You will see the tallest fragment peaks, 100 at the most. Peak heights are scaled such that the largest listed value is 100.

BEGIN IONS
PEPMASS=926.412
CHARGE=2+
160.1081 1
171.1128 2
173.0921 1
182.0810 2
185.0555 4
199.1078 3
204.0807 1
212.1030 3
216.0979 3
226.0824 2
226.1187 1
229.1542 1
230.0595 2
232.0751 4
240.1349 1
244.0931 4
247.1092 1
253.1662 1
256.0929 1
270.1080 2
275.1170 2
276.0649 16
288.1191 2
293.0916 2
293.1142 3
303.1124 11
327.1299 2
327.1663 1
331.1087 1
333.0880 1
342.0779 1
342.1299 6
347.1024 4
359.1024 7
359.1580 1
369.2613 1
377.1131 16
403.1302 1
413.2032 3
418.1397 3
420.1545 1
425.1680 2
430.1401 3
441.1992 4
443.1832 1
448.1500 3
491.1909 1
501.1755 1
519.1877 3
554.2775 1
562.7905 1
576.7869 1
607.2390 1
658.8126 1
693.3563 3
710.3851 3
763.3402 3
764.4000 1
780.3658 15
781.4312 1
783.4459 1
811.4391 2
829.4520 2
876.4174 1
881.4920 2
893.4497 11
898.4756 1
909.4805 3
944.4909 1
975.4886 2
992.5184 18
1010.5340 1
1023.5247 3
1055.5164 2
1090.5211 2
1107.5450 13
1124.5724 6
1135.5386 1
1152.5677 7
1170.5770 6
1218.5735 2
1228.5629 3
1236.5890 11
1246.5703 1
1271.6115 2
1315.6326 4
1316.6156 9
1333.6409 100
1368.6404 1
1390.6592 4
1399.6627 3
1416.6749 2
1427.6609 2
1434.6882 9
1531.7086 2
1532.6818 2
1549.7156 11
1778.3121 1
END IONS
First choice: AAC(+57.02)DTPEDVIRAQNEY
Match confidence: 99%
Other contenders: nothing close
Elemental formula: C76H118N22O30S | Theoretical neutral mass: 1850.8105 Da | Share of listed intensity explained: 78% | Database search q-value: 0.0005 | Source protein: 18S rRNA aminocarboxypropyltransferase (CELE_F52C12.2, Q95X18) | Taxon: Caenorhabditis elegans | Precursor neutral mass: 1850.809 Da | Order taken from the database: A1-C3, A12-Q13, N14-E15
Fragment annotation: 171.1128 (internal TP-CO) | 182.0810 (y1) | 199.1078 (internal TP) | 204.0807 (internal AC(+57.02)-CO) | 216.0979 (internal NE-CO) | 226.0824 (internal NE-H2O) | 232.0751 (internal AC(+57.02)) | 244.0931 (internal NE) | 275.1170 (a3) | 276.0649 (internal C(+57.02)D) | 293.1142 (y2-H2O) | 303.1124 (b3) | 342.1299 (internal PED) | 347.1024 (internal AC(+57.02)D) | 359.1024 (internal C(+57.02)DT-H2O) | 369.2613 (internal VIR) | 377.1131 (internal C(+57.02)DT) | 418.1397 (b4) | 425.1680 (y3) | 441.1992 (internal PEDV) | 448.1500 (internal AC(+57.02)DT) | 491.1909 (a5) | 501.1755 (b5-H2O) | 519.1877 (b5) | 554.2775 (y9++) | 607.2390 (y5-NH3) | 658.8126 (y11-NH3++) | 710.3851 (internal PEDVIR) | 763.3402 (y6-NH3) | 780.3658 (y6) | 876.4174 (y7-NH3) | 893.4497 (y7) | 975.4886 (y8-NH3) | 992.5184 (y8) | 1090.5211 (y9-NH3) | 1107.5450 (y9) | 1218.5735 (y10-H2O) | 1228.5629 (b11) | 1236.5890 (y10) | 1315.6326 (y11-H2O) | 1316.6156 (y11-NH3) | 1333.6409 (y11) | 1399.6627 (a13) | 1416.6749 (y12-H2O) | 1427.6609 (b13) | 1434.6882 (y12) | 1531.7086 (y13-H2O) | 1532.6818 (y13-NH3) | 1549.7156 (y13)

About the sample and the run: The analysed material came from Caenorhabditis elegans. Conditions of this sample: strain: syp-4::ha(ie29); gfp::cosa-1(meIs8); genotype: HA-tagged SYP-4, GFP-tagged COSA-1; material: meiotic nuclei from germline; time: young adult (48 hours after L1); medium: peptone-enriched nematode growth medium with E. coli OP50; treatment: bait: anti-HA antibody (SYP-4::HA); extract: anti-HA immunoprecipitation, in-gel digestion. The peptides come from proteins digested with chymotrypsin.